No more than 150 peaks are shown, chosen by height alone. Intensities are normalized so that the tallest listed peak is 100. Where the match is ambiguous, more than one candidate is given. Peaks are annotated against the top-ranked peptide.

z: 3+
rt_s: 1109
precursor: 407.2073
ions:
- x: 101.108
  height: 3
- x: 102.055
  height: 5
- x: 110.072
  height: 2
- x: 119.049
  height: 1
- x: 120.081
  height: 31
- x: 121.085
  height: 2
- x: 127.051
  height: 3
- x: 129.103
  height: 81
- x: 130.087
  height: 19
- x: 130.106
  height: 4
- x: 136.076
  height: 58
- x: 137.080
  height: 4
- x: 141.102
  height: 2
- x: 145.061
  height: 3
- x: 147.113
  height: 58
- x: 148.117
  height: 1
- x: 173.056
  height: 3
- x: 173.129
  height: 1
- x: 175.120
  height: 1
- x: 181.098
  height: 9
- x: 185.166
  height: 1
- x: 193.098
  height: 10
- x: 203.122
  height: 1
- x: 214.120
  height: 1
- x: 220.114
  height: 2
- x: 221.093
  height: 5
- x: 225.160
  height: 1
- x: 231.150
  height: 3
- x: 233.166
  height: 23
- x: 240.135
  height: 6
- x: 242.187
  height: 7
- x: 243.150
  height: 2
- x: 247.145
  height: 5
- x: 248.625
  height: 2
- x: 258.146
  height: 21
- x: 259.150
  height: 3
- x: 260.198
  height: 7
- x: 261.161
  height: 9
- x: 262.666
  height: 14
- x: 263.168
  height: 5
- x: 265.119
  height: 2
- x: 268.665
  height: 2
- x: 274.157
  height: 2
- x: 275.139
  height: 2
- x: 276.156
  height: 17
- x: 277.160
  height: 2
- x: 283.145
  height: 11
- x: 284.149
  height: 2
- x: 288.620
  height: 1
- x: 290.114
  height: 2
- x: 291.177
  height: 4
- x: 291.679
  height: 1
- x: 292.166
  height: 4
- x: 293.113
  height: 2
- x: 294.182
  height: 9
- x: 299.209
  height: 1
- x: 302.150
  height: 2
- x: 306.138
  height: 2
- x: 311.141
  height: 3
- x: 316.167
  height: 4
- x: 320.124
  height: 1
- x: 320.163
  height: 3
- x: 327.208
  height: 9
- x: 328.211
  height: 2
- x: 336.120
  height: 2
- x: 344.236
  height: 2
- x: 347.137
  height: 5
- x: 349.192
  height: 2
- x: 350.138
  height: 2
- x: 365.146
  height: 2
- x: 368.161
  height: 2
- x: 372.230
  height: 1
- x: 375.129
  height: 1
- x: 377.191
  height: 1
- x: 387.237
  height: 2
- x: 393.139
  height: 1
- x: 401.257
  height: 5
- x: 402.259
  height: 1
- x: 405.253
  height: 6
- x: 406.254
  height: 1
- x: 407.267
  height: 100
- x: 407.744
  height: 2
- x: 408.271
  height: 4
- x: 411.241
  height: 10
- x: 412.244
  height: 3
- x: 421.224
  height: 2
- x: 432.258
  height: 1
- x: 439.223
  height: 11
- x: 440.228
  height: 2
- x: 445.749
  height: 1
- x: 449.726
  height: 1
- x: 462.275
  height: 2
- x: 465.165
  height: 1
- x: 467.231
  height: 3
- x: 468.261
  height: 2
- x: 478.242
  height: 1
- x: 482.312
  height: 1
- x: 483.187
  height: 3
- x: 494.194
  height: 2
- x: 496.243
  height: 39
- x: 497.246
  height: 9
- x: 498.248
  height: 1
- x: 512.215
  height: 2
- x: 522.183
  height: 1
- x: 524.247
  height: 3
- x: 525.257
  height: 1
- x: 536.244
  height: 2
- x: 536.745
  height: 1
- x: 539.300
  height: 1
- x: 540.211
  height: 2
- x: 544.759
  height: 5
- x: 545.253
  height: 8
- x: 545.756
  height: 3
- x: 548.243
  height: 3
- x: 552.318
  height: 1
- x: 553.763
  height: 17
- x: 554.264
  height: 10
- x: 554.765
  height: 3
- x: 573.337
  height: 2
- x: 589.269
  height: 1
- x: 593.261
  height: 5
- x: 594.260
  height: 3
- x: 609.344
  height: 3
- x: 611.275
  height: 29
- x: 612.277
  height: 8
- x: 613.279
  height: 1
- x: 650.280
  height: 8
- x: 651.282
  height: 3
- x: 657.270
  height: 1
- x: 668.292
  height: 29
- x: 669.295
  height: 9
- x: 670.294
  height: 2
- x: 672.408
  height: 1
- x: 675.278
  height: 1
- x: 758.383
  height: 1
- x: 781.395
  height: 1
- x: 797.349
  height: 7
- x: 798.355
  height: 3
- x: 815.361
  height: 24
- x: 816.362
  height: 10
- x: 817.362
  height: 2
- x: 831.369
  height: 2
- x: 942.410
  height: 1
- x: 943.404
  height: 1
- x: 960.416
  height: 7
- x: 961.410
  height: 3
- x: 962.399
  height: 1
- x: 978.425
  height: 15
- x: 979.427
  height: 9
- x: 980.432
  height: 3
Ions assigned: 147.113 [y1 +K], 276.156 [y2 +E], 439.223 [y3 +Y], 220.114 [y3++], 496.243 [y4 +G], 248.625 [y4++], 611.275 [y5 +D], 306.138 [y5++], 668.292 [y6 +G], 815.361 [y7 +F], 978.425 [y8 +Y], 553.763 [y9++ +K], 242.187 [b2 +LK], 405.253 [b3 +Y], 552.318 [b4 +F], 609.344 [b5 +G], 781.395 [b7 +DG], 129.103 [y1-H2O], 130.087 [y1-NH3], 258.146 [y2-H2O], 593.261 [y5-H2O], 650.280 [y6-H2O], 797.349 [y7-H2O], 960.416 [y8-H2O], 544.759 [y9-H2O++], 545.253 [y9-NH3++], 225.160 [b2-NH3], 387.237 [b3-H2O], 145.061 [internal GD-CO], 173.056 [internal GD], 193.098 [internal GY-CO], 221.093 [internal GY], 265.119 [internal YE-CO], 283.145 [internal YF-CO], 292.166 [internal KY], 293.113 [internal YE], 311.141 [internal YF], 320.124 [internal FGD], 336.120 [internal DGY], 350.138 [internal GYE], 368.161 [internal YFG], 465.165 [internal DGYE], 483.187 [internal YFGD], 101.108 [imm K], 102.055 [imm E], 120.081 [imm F], 136.076 [imm Y], 121.085 [imm F M+1], 130.106 [y1-H2O M+1], 137.080 [imm Y M+1], 148.117 [y1 M+1], 259.150 [y2-H2O M+1], 277.160 [y2 M+1], 284.149 [internal YF-CO M+1], 406.254 [b3 M+1], 440.228 [y3 M+1], 497.246 [y4 M+1], 498.248 [y4 M+2], 545.756 [y9-NH3++ M+1], 554.264 [y9++ M+1], 554.765 [y9++ M+2], 594.260 [y5-H2O M+1], 612.277 [y5 M+1], 613.279 [y5 M+2], 651.282 [y6-H2O M+1], 669.295 [y6 M+1], 670.294 [y6 M+2], 798.355 [y7-H2O M+1], 816.362 [y7 M+1], 817.362 [y7 M+2], 979.427 [y8 M+1], 980.432 [y8 M+2]
ID: LKYFGDGYEK
Assignment confidence: 0.99
Mods: none
Molecular formula: C58H82N12O17
Calculated monoisotopic mass: 1218.5921 Da
Precursor error: +6.5 ppm
Backbone bonds with an ion: 9 of 9
Source protein: Formylmethanofuran--tetrahydromethanopterin formyltransferase (ftr, Q6LWU5)
Residues: 122-131
Neutral mass: 1218.600 Da
Order taken from the database: none

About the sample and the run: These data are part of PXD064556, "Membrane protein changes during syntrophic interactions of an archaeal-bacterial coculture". Species listed for the study: Nitratidesulfovibrio vulgaris str. Hildenborough and Methanococcus maripaludis S2. Sample details: material: whole cells; medium: CCMA medium, anaerobic, 37 °C; time: stationary phase. The protease used was trypsin. Measured on Orbitrap Exploris 480 (HCD).